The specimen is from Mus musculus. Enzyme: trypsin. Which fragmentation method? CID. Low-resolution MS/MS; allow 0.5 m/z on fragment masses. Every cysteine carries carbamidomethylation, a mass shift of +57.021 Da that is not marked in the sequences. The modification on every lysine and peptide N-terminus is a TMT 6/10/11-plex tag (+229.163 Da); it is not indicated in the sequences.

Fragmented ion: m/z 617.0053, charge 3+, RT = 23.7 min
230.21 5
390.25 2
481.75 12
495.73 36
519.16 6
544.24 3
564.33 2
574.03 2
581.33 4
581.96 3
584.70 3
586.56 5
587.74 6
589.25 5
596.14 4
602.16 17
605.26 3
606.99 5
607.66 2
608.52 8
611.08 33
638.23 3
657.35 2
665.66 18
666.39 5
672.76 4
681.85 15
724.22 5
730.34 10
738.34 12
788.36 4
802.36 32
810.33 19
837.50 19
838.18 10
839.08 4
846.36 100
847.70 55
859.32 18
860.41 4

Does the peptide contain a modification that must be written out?
No, there is none to report.

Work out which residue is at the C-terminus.
R = arginine.

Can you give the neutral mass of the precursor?
M = (m/z − 1.00728) × 3 = 1847.994 Da.

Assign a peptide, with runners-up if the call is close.
CENKPSTSIQAR, confident, 99%

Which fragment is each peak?
495.73 [b4(2+)], 611.08 [precursor-H2O(3+)], 802.36 [b10(2+)], 665.66 [y10(2+)], 859.32 [y8], 681.85 [b8(2+)], 738.34 [b9(2+)], 730.34 [y11(2+)], 838.18 [b11(2+)], 587.74 [b6(2+)], 519.16 [b2], 860.41 [y8 iso1], 605.26 [a3], 390.25 [b1]

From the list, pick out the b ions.
b1, b2, b4, b6, b8, b9, b10 and b11.

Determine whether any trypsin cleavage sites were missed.
No missed sites.